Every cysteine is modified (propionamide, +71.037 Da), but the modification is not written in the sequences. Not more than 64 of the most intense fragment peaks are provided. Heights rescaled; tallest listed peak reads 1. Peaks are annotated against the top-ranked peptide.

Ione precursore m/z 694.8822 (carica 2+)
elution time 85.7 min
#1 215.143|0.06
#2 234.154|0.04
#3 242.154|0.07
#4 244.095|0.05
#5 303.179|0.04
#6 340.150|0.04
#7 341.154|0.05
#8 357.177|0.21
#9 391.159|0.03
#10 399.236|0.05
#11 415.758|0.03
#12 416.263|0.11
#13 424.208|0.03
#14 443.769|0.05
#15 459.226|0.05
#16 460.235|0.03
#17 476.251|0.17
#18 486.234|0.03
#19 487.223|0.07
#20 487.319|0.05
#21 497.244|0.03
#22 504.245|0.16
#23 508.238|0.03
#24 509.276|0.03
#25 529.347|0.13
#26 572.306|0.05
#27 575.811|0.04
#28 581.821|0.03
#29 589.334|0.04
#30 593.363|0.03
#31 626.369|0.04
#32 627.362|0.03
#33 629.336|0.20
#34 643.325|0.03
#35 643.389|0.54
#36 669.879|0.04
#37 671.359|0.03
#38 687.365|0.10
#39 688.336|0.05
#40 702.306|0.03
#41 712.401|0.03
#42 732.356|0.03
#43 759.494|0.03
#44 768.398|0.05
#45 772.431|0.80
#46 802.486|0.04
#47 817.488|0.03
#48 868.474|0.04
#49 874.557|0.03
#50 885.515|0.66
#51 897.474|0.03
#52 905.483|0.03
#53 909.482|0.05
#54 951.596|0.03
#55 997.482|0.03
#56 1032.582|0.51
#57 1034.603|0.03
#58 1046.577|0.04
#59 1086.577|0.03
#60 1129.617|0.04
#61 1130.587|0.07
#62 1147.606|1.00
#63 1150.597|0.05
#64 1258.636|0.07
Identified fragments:
mz,ion
1147.606,y9
772.431,y6
885.515,y7
643.389,y5
1032.582,y8
357.177,b3
629.336,y10-H2O^2+
476.251,a4
504.245,b4
529.347,y4
416.263,y3
242.154,b2
1130.587,y9-NH3
1258.636,y10-NH3
487.223,b4-NH3
399.236,y3-NH3
244.095,int(QD)
303.179,y2
626.369,y5-NH3
340.150,b3-NH3
486.234,b4-H2O
1086.577,b9
391.159,int(QDF)
Likeliest peptide: LQDFIENLLQR (prob. 0.99)
Modifications: none
Elemental formula: C62H101N17O19
Calculated mass: 1387.7460 Da
Precursor mass error: +2.8 ppm
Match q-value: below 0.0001
Protein match: Protein ZNF365 (ZNF365, Q70YC5)
Protein's organism: Homo sapiens
Precursor neutral mass: 1387.750 Da
Stretches of unproven order: L1-Q2, Q10-R11

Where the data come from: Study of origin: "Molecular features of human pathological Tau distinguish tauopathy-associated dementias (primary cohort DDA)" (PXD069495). This sample is of Homo sapiens origin. The sample: material: cerebral cortex; clinical group: chronic traumatic encephalopathy; extract: sarkosyl-insoluble fraction. Proteins were cut into peptides with trypsin. Acquired on timsTOF Pro.